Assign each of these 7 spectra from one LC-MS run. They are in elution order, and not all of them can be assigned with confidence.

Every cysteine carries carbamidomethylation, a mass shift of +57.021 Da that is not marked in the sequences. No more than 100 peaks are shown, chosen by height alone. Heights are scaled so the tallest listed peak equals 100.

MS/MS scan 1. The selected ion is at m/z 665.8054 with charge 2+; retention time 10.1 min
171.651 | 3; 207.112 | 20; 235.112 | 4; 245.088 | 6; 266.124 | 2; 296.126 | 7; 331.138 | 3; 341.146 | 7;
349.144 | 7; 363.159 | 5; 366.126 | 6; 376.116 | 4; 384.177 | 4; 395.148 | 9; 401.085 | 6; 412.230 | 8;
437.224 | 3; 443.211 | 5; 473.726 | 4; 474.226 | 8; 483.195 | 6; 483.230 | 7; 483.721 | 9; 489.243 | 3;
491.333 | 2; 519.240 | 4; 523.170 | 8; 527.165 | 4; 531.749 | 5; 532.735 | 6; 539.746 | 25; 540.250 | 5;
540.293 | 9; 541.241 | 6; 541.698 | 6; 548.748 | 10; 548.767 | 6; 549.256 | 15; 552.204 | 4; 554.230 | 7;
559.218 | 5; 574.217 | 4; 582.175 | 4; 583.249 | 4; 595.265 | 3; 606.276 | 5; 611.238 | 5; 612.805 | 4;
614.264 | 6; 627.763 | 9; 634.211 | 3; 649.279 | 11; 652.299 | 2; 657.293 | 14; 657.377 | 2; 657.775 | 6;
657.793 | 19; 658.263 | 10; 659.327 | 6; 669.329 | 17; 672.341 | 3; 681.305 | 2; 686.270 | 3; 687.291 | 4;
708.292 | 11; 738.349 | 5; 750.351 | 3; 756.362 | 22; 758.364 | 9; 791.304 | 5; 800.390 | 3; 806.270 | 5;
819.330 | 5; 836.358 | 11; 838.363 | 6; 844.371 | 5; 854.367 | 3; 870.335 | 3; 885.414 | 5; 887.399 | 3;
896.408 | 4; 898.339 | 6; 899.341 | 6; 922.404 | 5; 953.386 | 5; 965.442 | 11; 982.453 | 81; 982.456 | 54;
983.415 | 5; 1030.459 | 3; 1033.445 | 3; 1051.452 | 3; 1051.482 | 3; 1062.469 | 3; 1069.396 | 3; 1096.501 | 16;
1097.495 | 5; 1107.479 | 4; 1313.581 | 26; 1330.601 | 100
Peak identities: y3 = 412.230, y4 = 540.293, y5 = 669.329, y6 = 756.362, y7 = 885.414, y7²⁺ = 443.211, y8 = 982.456, y9 = 1096.501, y9²⁺ = 548.748, b2 = 235.112, b3 = 349.144, b7 = 791.304, y5-NH3 = 652.299, y6-H2O = 738.349, y8-NH3 = 965.442, y9-H2O²⁺ = 539.746, b3-H2O = 331.138, a2 = 207.112, prec-NH3²⁺ = 657.293, prec = 1330.601, internal-NPE = 341.146, internal-PESEQH = 708.292, y9-H2O²⁺ iso1 = 540.250, prec-NH3²⁺ iso1 = 657.793, y9 iso1 = 1097.495
Matches:
1) SFNPESEQHQK	99%

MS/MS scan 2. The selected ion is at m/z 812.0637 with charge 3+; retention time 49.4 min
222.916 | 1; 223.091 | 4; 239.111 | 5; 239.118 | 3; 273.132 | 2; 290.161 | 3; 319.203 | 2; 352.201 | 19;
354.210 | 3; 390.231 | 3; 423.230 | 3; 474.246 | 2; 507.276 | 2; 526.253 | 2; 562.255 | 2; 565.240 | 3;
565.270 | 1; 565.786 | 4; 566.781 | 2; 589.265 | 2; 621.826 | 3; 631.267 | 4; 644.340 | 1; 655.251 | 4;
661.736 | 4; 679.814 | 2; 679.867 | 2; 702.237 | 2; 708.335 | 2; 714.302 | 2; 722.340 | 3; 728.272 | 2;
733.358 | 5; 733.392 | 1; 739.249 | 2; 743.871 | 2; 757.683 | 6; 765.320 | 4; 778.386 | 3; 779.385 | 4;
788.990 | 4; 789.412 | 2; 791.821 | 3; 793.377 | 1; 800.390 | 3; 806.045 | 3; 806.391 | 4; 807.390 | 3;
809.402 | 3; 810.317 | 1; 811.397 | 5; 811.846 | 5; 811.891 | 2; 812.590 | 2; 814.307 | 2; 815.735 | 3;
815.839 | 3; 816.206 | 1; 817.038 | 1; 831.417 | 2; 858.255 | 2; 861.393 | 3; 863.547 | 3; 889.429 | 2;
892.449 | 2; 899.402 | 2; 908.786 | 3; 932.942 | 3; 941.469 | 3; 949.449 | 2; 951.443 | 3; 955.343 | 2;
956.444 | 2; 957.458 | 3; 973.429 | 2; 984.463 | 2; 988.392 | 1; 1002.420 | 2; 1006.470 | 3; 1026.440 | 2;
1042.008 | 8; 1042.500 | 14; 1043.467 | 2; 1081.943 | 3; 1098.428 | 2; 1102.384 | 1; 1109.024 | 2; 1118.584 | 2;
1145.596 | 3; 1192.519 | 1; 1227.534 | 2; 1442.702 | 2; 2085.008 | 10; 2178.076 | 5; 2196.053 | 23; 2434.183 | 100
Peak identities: y3 = 319.203, y4 = 390.231, y7 = 789.412, y8 = 949.449, y10 = 1192.519, y12 = 1442.702, y17²⁺ = 1006.470, y18²⁺ = 1042.008, y19 = 2196.053, b2 = 239.111, b3 = 352.201, b4 = 423.230, b10²⁺ = 565.270, b11²⁺ = 621.826, b19²⁺ = 1109.024, y19-H2O = 2178.076, b16-NH3²⁺ = 932.942, prec-H2O³⁺ = 806.045, prec-NH3³⁺ = 806.391
Matches:
1) THIATPIEEHLNECVHYATAK	99%

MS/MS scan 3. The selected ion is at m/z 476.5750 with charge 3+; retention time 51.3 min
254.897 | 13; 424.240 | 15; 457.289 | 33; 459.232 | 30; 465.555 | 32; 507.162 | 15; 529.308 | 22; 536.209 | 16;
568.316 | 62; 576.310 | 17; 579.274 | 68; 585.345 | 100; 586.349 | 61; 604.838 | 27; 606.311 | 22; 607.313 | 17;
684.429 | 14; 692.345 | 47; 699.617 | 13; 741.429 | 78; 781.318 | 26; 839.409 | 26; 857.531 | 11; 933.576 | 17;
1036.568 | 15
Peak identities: y4 = 457.289, y5 = 585.345, y7 = 741.429, y5-NH3 = 568.316, y5 iso1 = 586.349
Matches:
1) NYDFFGVQKPGR	90%

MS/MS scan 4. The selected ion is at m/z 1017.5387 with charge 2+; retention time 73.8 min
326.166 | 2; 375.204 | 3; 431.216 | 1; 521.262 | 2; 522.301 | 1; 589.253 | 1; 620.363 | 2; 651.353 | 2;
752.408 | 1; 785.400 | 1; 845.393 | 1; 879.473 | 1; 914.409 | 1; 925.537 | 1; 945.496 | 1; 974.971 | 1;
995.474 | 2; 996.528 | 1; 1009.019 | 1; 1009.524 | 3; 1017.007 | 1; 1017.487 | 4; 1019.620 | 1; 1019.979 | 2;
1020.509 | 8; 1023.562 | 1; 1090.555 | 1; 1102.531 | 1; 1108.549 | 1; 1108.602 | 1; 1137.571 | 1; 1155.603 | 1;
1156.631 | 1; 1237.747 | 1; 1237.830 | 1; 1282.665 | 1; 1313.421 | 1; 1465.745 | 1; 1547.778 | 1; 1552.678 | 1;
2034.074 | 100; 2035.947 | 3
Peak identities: y7 = 925.537, y10 = 1282.665, b3 = 375.204, b5 = 651.353, b6 = 752.408, y8-NH3 = 1023.562, prec-NH3²⁺ = 1009.019, prec = 2034.074
Matches:
1) LNFLYTQNDKINYFLK	60%

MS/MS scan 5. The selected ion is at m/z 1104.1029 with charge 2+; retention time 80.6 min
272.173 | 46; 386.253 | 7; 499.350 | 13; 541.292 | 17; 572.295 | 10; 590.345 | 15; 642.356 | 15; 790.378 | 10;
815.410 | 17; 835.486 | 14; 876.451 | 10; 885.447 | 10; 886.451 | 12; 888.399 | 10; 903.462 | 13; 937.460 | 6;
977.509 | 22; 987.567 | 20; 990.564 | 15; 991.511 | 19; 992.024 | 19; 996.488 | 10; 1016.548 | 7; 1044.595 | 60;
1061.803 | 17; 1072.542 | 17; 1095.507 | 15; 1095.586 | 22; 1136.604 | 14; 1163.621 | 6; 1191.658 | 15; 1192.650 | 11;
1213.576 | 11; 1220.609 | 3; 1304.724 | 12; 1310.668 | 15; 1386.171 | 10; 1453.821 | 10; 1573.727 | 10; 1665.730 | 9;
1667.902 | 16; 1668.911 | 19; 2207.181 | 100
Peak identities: y2 = 272.173, y9 = 987.567, y10 = 1044.595, y11 = 1191.658, y12 = 1304.724, b5 = 541.292, b8 = 903.462, b9 = 1016.548, b10 = 1163.621, b8-H2O = 885.447, b8-NH3 = 886.451, prec-NH3²⁺ = 1095.586
Matches:
1) IIQADQSFIFGPGSTFIIPR	90%

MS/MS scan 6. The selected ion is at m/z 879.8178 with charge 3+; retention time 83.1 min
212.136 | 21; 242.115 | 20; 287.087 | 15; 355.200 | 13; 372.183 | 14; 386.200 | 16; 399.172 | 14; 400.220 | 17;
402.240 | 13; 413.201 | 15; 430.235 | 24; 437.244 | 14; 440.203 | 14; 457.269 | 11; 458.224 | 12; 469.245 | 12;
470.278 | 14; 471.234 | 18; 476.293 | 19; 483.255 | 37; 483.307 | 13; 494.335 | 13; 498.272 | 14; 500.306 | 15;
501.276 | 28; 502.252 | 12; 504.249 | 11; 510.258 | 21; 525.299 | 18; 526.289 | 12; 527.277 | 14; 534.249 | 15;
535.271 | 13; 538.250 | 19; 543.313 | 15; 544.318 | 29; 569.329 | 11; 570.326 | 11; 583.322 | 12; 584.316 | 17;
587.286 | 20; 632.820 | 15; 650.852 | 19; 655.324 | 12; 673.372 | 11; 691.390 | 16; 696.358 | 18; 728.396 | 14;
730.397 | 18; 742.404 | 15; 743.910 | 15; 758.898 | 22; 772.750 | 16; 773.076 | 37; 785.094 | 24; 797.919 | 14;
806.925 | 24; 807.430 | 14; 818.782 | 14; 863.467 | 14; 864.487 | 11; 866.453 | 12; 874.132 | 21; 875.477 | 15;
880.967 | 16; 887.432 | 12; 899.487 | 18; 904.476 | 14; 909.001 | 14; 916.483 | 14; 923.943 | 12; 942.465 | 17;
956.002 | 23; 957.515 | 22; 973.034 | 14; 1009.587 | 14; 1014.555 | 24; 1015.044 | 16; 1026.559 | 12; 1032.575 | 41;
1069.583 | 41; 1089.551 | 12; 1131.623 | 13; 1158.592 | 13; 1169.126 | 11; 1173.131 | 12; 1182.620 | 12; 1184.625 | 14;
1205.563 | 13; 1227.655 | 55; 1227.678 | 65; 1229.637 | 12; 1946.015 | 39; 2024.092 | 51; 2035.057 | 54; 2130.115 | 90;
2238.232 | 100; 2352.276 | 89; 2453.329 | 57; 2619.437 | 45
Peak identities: y4 = 430.235, y7²⁺ = 402.240, y10 = 1032.575, y14²⁺ = 742.404, y15²⁺ = 806.925, y16²⁺ = 863.467, y18²⁺ = 956.002, y19 = 2024.092, y21 = 2238.232, y22 = 2352.276, y23 = 2453.329, b4 = 400.220, b5 = 501.276, y6-NH3 = 673.372, y10-H2O = 1014.555, y15-H2O²⁺ = 797.919, b5-H2O = 483.255, prec-NH3³⁺ = 874.132, y15²⁺ iso1 = 807.430
Matches:
1) AITNTLLNAIESNHLASALLFTGPR	99%

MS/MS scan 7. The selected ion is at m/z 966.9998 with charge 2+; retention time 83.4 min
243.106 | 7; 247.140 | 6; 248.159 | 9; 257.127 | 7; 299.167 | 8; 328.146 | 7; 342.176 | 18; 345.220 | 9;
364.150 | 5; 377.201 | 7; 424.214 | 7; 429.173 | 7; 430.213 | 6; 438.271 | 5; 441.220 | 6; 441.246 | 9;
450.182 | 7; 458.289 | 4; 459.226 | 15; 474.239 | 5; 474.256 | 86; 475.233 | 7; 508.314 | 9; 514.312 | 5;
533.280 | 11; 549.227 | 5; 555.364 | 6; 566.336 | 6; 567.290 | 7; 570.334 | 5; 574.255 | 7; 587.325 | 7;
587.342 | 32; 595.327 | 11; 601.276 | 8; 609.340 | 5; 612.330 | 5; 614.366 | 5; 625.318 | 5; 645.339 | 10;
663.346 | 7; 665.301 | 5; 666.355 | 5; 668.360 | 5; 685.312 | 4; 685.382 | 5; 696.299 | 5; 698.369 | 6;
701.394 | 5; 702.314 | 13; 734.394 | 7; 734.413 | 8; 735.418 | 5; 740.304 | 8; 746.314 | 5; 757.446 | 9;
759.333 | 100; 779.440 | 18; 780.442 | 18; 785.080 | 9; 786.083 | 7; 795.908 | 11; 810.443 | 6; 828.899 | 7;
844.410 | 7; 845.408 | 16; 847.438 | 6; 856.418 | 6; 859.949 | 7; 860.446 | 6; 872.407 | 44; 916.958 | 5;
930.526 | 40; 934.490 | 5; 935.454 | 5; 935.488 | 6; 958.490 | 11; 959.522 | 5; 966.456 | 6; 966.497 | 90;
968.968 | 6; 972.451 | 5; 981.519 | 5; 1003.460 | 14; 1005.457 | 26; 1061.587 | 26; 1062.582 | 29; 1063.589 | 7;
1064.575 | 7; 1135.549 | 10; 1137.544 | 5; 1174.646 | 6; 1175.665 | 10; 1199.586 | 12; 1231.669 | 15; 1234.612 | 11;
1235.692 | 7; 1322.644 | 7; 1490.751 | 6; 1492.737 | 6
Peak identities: y2 = 248.159, y3 = 377.201, y4 = 474.256, y5 = 587.342, y6 = 734.413, y8 = 930.526, y9 = 1061.587, y10 = 1174.646, y11 = 1231.669, b4 = 459.226, b5 = 574.255, b6 = 702.314, b7 = 759.333, b8 = 872.407, b9 = 1003.460, b11 = 1199.586, b4-H2O = 441.220, prec-NH3²⁺ = 958.490, internal-TFD = 364.150, internal-QGIM = 430.213, y6 iso1 = 735.418, y9 iso1 = 1062.582, y9 iso2 = 1063.589
Matches:
1) [Gln->pyro-Glu]-QVTFDQGIMPVFIPETK	90%
Apparently also in the isolation window: VNQVGLSVSGGFDYFITK (2+, m/z 966.00): b3 = 342.176, b4 = 441.246, y4 = 508.314, y14 = 1490.751

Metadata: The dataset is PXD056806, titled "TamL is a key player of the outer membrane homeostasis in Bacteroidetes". Sample organism: Flavobacterium johnsoniae. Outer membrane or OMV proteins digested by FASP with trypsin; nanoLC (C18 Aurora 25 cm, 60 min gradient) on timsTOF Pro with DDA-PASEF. Sample details: medium: CYE medium. The digesting enzyme was trypsin. Mass spectrometer used: timsTOF Pro.